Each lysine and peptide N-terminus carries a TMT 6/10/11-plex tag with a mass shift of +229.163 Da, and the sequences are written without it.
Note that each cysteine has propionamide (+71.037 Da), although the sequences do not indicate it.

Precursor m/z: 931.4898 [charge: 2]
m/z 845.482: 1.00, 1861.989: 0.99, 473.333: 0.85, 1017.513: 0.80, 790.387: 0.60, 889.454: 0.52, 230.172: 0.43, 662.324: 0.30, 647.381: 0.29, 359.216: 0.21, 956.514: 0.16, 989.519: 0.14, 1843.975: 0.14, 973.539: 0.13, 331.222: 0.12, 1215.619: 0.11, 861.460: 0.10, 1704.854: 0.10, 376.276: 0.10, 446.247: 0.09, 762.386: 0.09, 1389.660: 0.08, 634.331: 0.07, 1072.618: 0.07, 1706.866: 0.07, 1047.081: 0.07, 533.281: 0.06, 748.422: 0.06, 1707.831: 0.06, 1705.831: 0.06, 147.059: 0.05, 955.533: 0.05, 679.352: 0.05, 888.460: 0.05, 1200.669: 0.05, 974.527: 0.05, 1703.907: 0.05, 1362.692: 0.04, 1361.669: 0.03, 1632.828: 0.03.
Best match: ESSEQVQPTCPK 0.99
Chemical formula: C73[13C]8H134N18[15N]2O27S; Calculated monoisotopic mass: 1860.9657 Da; Precursor mass error: -0.4 ppm; Bonds covered: 11 of 11; Order not shown by the fragments: none
What each peak is: {"845.482": "y5", "1861.989": "prec", "473.333": "y2", "1017.513": "b7", "790.387": "b5", "889.454": "b6", "230.172": "cleaved tag", "662.324": "b4", "647.381": "y3", "359.216": "b1", "956.514": "y6-NH3", "989.519": "a7", "973.539": "y6", "331.222": "a1", "1215.619": "b9", "861.460": "a6", "376.276": "y1", "446.247": "b2", "762.386": "a5", "1389.660": "b10", "634.331": "a4", "1072.618": "y7", "533.281": "b3", "748.422": "y4", "955.533": "y6-H2O", "1200.669": "y8", "1361.669": "a10"}

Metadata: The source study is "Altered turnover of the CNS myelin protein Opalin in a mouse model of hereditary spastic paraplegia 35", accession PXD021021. The sample material stems from Mus musculus. Experimental condition: material: brain myelin; mixed conditions: wild type and FA2H knockout at 6, 13 and 17 months. Digest: trypsin. Which instrument? LTQ Orbitrap Velos. Fragment peaks have been charge-reduced to 1+ wherever their charge could be determined.